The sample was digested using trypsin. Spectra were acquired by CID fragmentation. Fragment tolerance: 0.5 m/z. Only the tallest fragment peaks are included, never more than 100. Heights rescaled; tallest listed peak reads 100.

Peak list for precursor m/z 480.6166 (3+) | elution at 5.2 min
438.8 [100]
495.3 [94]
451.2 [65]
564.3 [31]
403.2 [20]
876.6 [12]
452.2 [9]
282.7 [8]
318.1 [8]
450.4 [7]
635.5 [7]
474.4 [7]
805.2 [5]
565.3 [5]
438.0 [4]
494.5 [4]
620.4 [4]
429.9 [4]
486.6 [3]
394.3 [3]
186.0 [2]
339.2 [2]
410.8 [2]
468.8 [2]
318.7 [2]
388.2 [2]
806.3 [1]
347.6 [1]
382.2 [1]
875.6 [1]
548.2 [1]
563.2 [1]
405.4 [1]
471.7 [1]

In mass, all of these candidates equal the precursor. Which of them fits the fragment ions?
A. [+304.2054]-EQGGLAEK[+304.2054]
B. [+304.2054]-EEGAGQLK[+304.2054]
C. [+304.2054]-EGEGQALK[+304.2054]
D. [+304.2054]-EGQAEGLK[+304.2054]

C, namely [+304.2054]-EGEGQALK[+304.2054].

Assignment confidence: confident, 99%
Assigned peaks: 438.8 [b6(2+)], 495.3 [b7(2+)], 451.2 [y1], 564.3 [y2], 403.2 [b5(2+)], 876.6 [b6], 452.2 [y1 13C], 282.7 [y2(2+)], 635.5 [y3], 805.2 [b5], 565.3 [y2 13C], 620.4 [b3], 429.9 [b6-18(2+)], 394.3 [b5-18(2+)], 806.3 [b5 13C]